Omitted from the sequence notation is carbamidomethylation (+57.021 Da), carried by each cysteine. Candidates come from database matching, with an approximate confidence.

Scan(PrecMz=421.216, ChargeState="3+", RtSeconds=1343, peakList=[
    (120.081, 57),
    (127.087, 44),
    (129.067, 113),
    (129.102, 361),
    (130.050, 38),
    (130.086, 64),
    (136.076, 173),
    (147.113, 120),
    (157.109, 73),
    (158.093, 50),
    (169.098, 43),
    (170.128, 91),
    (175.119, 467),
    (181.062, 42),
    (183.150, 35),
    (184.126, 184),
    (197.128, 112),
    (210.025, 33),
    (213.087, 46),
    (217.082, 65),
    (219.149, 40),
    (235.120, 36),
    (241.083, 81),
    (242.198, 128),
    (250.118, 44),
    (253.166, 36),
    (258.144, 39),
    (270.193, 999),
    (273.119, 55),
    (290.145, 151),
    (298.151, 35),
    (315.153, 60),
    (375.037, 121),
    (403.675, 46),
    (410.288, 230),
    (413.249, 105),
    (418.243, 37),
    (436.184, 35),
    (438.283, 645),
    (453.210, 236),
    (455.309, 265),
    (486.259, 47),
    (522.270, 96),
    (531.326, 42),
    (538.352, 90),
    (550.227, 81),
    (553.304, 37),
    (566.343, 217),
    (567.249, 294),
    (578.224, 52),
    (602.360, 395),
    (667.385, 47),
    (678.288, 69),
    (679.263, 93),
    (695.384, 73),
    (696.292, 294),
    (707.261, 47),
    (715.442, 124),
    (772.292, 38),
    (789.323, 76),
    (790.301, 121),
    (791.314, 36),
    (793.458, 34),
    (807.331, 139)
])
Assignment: RLPAQENYDR, 0.99
Elemental formula: C53H84N18O18 | Backbone bonds with an ion: 8 of 9 | Observed mass: 1260.626 Da | Order taken from the database: R1-L2
Peak identities: {"270.193": "b2", "438.283": "b4", "175.119": "y1", "567.249": "y4", "696.292": "y5", "453.210": "y3", "410.288": "a4", "566.343": "b5", "184.126": "b3++", "136.076": "Imm-Y", "290.145": "y2", "807.331": "y6-NH3", "242.198": "a2", "679.263": "y5-NH3", "550.227": "y4-NH3", "157.109": "y1-H2O", "695.384": "b6", "678.288": "y5-H2O", "273.119": "y2-NH3", "158.093": "y1-NH3", "667.385": "a6", "403.675": "y6-H2O++", "127.087": "b2-NH3++", "169.098": "int(PA)", "253.166": "b2-NH3", "436.184": "y3-NH3"}

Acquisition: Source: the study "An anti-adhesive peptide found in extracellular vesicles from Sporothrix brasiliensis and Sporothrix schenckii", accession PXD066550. Organism: Sporothrix sp. Extracellular vesicles were isolated from two sporotrichosis agents, Sporothrix brasiliensis and Sporothrix schenckii, grown on solid medium, and their protein cargo was characterised by label-free proteomics to find shared and species-specific components. Three biological replicates per species were run, mostly in technical duplicate. Digestion: trypsin. Fragment spectra were generated by HCD and measured on Orbitrap Exploris 480.